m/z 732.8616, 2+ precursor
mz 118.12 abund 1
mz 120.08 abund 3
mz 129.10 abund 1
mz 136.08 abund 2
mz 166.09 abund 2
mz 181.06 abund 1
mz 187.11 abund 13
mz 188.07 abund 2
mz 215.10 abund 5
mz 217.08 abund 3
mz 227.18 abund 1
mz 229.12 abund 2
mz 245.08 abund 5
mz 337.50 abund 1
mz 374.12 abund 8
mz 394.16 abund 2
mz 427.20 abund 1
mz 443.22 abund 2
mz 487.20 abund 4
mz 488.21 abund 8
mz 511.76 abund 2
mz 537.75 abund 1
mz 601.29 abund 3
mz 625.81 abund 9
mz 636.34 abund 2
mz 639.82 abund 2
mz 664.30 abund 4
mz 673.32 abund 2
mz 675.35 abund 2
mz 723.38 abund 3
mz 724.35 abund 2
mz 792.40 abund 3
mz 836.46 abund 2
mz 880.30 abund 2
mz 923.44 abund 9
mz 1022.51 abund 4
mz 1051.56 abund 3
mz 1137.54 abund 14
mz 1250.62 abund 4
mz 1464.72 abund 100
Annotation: 664.30 y5, 792.40 y6, 923.44 y7, 1022.51 y8, 511.76 y8 2+, 1137.54 y9, 1250.62 y10, 625.81 y10 2+, 675.35 y11 2+, 215.10 b2, 443.22 b4, 673.32 b6, 187.11 a2, 724.35 parent-NH3 2+, 1464.72 parent
Leading candidate: DVIDVMKRSESW - very strong, 99%
PTMs: none; Calculated monoisotopic mass: 1463.7079 Da; Explained intensity: 72%; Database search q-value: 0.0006

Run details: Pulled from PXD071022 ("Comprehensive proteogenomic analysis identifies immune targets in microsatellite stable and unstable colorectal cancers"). This one is from Homo sapiens. The sample: material: primary tumor tissue (large intestine); clinical group: colorectal adenocarcinoma; extract: HLA class I peptides (W6/32 immunoprecipitation). No protease digestion was performed before the peptides were measured. The mass spectrometer used for acquisition was Orbitrap Ascend.